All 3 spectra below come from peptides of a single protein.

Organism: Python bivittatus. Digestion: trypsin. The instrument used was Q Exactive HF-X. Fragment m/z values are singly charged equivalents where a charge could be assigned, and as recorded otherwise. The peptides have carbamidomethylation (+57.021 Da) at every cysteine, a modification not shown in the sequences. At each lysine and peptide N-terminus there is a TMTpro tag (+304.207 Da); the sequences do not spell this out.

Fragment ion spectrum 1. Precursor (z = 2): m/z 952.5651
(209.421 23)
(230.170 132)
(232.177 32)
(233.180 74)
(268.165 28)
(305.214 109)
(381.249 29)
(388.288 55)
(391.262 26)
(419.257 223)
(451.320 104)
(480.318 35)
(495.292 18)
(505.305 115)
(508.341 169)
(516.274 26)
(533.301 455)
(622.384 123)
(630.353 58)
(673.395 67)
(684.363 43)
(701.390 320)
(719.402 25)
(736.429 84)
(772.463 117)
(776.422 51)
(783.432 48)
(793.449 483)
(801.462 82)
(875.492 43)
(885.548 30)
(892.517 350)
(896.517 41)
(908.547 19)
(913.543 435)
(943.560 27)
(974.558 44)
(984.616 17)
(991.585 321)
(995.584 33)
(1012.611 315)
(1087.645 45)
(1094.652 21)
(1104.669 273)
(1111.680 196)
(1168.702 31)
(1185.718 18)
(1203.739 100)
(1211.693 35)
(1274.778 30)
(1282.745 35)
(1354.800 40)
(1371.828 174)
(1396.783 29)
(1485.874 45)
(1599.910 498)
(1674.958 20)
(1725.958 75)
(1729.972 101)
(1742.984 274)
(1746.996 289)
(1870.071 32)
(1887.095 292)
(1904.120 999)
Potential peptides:
  NNPAVIVVGNNGK 99%
Matched peaks: 268.165 int PAV, 305.214 tag ion, 381.249 int PAVI, 391.262 a1, 419.257 b1, 451.320 y1, 480.318 int PAVIV, 505.305 a2, 508.341 y2, 516.274 b2-NH3, 533.301 b2, 622.384 y3, 630.353 b3, 673.395 a4, 684.363 b4-NH3, 701.390 b4, 719.402 y4-NH3, 736.429 y4, 776.422 y5-NH3, 783.432 b5-NH3, 793.449 y5, 875.492 y6-NH3, 885.548 a6, 892.517 y6, 896.517 b6-NH3, 913.543 b6, 943.560 p-H2O^2, 974.558 y7-NH3, 984.616 a7, 991.585 y7, 995.584 b7-NH3, 1012.611 b7, 1087.645 y8-NH3, 1094.652 b8-NH3, 1104.669 y8, 1111.680 b8, 1168.702 b9, 1203.739 y9, 1274.778 y10, 1282.745 b10, 1354.800 y11-NH3, 1371.828 y11, 1396.783 b11, 1485.874 y12, 1904.120 p

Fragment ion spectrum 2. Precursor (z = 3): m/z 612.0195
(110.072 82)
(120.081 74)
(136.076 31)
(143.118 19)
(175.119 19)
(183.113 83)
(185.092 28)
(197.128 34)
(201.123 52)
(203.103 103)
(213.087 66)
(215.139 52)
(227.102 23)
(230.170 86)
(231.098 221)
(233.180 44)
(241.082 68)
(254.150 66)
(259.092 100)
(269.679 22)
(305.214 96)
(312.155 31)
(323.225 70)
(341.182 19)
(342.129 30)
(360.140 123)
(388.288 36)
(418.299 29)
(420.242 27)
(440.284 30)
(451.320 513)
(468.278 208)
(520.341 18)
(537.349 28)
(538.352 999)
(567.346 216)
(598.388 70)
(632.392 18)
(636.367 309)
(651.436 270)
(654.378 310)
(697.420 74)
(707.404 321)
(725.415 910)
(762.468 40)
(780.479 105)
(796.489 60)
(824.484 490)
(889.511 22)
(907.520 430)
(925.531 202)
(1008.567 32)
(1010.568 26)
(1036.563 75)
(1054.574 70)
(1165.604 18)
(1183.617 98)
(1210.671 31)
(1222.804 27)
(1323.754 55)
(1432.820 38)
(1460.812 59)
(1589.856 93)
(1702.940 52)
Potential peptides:
  YVSAVTEEISK 99%
Matched peaks: 136.076 imm. Y, 183.113 int VT-H2O, 201.123 int VT, 203.103 int TE-CO, 213.087 int TE-H2O, 231.098 int TE, 241.082 int EE-H2O, 259.092 int EE, 269.679 y2^2, 305.214 tag ion, 342.129 int TEE-H2O, 360.140 int TEE, 440.284 a1, 451.320 y1, 468.278 b1, 520.341 y2-H2O, 538.352 y2, 567.346 b2, 636.367 b3-H2O, 651.436 y3, 654.378 b3, 697.420 a4, 707.404 b4-H2O, 725.415 b4, 762.468 y4-H2O, 780.479 y4, 796.489 a5, 824.484 b5, 907.520 b6-H2O, 925.531 b6, 1010.568 y6, 1036.563 b7-H2O, 1054.574 b7, 1165.604 b8-H2O, 1183.617 b8

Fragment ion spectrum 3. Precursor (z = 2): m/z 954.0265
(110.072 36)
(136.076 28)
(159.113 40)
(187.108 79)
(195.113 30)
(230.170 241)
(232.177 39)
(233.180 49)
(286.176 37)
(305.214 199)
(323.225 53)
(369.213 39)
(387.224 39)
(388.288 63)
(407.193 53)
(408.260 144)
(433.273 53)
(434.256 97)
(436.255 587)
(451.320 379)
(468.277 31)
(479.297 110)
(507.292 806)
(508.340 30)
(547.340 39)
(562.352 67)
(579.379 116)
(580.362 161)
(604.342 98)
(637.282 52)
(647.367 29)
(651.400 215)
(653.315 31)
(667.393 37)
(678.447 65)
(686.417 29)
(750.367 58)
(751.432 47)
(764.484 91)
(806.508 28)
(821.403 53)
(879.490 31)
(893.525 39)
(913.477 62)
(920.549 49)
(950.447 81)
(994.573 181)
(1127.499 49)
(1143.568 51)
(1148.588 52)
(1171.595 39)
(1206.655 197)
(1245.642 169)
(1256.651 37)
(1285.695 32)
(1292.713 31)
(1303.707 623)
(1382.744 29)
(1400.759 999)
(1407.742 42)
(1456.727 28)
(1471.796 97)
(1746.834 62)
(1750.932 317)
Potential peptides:
  MAPPPDTEIAEK 99%
Matched peaks: 195.113 int PP, 305.214 tag ion, 407.193 int PPPD, 408.260 a1, 436.255 b1, 451.320 y1, 479.297 a2, 507.292 b2, 562.352 y2-H2O, 580.362 y2, 604.342 b3, 637.282 int PPPDTE, 651.400 y3, 653.315 int PPDTEI, 764.484 y4, 893.525 y5, 913.477 b6, 994.573 y6, 1143.568 b8, 1206.655 y8, 1256.651 b9, 1285.695 y9-H2O, 1303.707 y9, 1382.744 y10-H2O, 1400.759 y10, 1456.727 b11, 1471.796 y11

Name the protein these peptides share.
Protein ERGIC-53 (LMAN1, A0A9F2QVW3).

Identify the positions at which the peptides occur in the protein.
NNPAVIVVGNNGK (169-181), MAPPPDTEIAEK (281-292), YVSAVTEEISK (370-380).

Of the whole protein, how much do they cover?
36 of 518 residues covered (7%).